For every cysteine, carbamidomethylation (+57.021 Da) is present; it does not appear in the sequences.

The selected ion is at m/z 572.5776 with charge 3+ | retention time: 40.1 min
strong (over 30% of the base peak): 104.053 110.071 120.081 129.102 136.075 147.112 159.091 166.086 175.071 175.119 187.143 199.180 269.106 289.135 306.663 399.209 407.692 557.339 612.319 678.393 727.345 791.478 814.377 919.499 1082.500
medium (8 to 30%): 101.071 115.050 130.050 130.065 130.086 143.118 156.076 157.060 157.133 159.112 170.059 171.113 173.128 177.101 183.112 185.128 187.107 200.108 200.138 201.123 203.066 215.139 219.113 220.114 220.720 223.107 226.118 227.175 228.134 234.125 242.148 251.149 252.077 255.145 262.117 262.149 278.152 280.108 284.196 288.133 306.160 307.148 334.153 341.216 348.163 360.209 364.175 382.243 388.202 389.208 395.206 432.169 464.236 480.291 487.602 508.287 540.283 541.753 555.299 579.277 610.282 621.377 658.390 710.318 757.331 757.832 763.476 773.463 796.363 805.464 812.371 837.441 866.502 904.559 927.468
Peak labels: 147.112 -> y1+ +K | 278.152 -> y2+ +M | 579.277 -> y5+ +SDV | 710.318 -> y6+ +M | 1082.500 -> y9+ +PQF | 541.753 -> y9++ | 610.282 -> y10++ +H | 757.331 -> y12++ +YM | 203.066 -> b2+ +DS | 129.102 -> y1-H2O+ | 130.086 -> y1-NH3+ | 175.071 -> a2+ | 432.169 -> internal-YMH | 101.071 -> imm. Q | 104.053 -> imm. M | 110.071 -> imm. H | 120.081 -> imm. F | 136.075 -> imm. Y | 757.832 -> y12++ isotope
Plausible peptides:
- DSYMHPQFMSDVMK (confidence 0.80)
Measured neutral mass: 1714.711 Da

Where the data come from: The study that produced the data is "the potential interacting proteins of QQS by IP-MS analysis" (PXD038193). This sample is of Arabidopsis thaliana origin. Experimental condition: material: anthers; time: flower stage 12-15; genotype: QQS overexpression (35S:QQS-Flag); extract: anti-FLAG immunoprecipitation. enzyme=trypsin. Spectra from LTQ, fragmentation method HCD.